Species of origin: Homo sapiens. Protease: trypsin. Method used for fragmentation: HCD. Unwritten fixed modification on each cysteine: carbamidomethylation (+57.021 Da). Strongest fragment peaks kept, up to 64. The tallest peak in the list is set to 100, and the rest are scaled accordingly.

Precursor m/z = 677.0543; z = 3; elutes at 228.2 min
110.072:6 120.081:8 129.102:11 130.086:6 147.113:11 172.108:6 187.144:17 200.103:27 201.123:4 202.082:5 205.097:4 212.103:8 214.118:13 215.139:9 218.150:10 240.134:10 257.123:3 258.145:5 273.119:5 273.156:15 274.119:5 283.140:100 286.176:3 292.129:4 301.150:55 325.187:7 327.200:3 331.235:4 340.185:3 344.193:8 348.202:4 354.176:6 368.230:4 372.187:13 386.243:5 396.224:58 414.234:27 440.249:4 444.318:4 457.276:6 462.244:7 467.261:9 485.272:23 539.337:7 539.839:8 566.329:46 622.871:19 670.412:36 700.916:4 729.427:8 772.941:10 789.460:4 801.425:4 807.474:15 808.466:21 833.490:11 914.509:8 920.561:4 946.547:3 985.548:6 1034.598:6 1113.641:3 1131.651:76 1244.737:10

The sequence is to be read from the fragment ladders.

Charge 3+ and m/z 677.0543 put the neutral mass of the precursor at 2028.141 Da.

Stepping through the y ions from the C-terminus, beginning from water plus a proton (19.018):
y1 147.113: +128.095 = K
y2 218.150: +71.037 = A
y3 331.235: +113.085 = L/I
y4 444.318: +113.083 = L/I
y6 670.412: +226.094 = a mass that would fit E + P
y7 807.474: +137.062 = H
y8 920.561: +113.087 = L/I
y9 1034.598: +114.037 = N
y10 1131.651: +97.053 = P
y11 1244.737: +113.086 = L/I
Step from the last y ion to MH+: 784.41 = residues left unassigned

b ladder as read from the N-terminus, with a proton (1.007) as the base:
b2 200.103: +199.096 = a mass that would fit A + Q
b3 301.150: +101.047 = T
b4 414.234: +113.084 = L/I
b5 485.272: +71.038 = A

Joining the ladders at b 485.272 and y 1244.737: 300.15 = residues left unassigned

Result: {199.096}TLA{300.15}LPNLH{226.094}LLAK, incomplete where a mass is shown. Read L as L or I.

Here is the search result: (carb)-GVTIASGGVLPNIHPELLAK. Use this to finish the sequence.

199.096 = (carb)-GV (calculated 199.096)
300.15 = SGGV (calculated 300.143)
226.094 = PE (calculated 226.095)
The peptide's calculated mass is 2028.137 Da.

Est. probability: 0.99
Assigned peaks:
110.072 → immonium H
129.102 → y1-H2O
130.086 → y1-NH3
147.113 → y1
172.108 → a2
187.144 → internal TI-CO
200.103 → b2
201.123 → y2-NH3
202.082 → internal SGG
212.103 → internal PN
214.118 → internal GGV
215.139 → internal TI
218.150 → y2
273.119 → internal ASGG
273.156 → a3
283.140 → b3-H2O
286.176 → internal TIA
301.150 → b3
325.187 → internal LPN
327.200 → y6-NH3++
331.235 → y3
340.185 → internal PEL
348.202 → internal IHP
386.243 → a4
396.224 → b4-H2O
414.234 → b4
444.318 → y4
457.276 → a5
462.244 → internal PNIH
467.261 → b5-H2O
485.272 → b5
566.329 → y10++
622.871 → y11++
670.412 → y6
700.916 → y13++
729.427 → y14++
772.941 → y15++
789.460 → y7-H2O
807.474 → y7
808.466 → y16++
920.561 → y8
1034.598 → y9
1113.641 → y10-H2O
1131.651 → y10
1244.737 → y11